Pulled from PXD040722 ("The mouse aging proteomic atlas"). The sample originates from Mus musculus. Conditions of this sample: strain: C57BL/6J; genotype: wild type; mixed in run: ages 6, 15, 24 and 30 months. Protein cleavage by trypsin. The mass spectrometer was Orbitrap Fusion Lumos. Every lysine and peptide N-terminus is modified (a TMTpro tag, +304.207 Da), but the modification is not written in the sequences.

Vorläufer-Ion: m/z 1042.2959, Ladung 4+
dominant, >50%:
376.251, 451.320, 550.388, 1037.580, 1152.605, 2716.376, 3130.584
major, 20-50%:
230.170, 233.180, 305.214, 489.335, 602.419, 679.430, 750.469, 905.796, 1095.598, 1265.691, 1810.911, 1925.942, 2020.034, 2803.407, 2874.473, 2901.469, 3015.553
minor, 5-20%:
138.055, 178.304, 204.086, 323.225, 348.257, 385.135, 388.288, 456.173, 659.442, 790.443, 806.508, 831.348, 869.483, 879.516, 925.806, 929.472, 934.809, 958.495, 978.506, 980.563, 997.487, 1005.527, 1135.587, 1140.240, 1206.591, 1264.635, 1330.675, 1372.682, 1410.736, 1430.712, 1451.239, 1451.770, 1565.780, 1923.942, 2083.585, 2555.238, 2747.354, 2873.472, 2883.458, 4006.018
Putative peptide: ALLGFSSDVTDREDDKNQDSVIN(+0.98)GTEAEVK (very strong, 99%)
Explained intensity: 62%; Bonds covered: 19 of 29; Protein match: Striatin (Strn, O55106); Residues: 185-214; Taxon: Mus musculus; Order taken from the database: S6-D8, V9-D11, R12-D14, K16-D19, G24-T25
Fragment ions: 451.320 y1 | 1037.580 y7 | 1152.605 y8 | 376.251 b1 | 550.388 y2 | 489.335 b2 | 750.469 y4 | 602.419 b3 | 305.214 cleaved tag | 1925.942 b15 | 679.430 y3 | 1095.598 b8 | 905.796 b19+++ | 2874.473 a21 isotope | 1265.691 y9 | 2901.469 b21 | 1810.911 b14 | 348.257 a1 | 659.442 b4 | 1410.736 b11 | 2083.585 precursor++ | 806.508 b5 | 1005.527 b22+++ | 934.809 b20+++ | 2873.472 a21 | 1451.239 b21++ | 2883.458 b21-H2O | 879.516 y5 | 1135.587 y8-NH3